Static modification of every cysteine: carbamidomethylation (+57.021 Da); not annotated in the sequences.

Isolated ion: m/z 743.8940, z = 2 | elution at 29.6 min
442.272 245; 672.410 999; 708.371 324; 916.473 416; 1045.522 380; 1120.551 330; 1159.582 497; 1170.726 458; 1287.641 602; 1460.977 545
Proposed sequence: AKELEEDPISLSR, fairly confident, 90%
Molecular formula: C63H107N17O24
Error: +4.0 ppm
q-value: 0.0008
Measured neutral mass: 1485.773 Da
Stretches of unproven order: E3-L4, E6-D7, P8-R13
Annotated peaks: 442.272 [b4]; 672.410 [y6]; 708.371 [y12^2]; 916.473 [y8]; 1045.522 [y9]; 1287.641 [y11]

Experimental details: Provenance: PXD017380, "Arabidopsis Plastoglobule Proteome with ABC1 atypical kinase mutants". This one is from Arabidopsis thaliana. Conditions of this sample: strain: Col-0; time: 2.5 weeks growth; medium: soil, 16 hour photoperiod. Digestion: trypsin. The measurements were made on Q Exactive.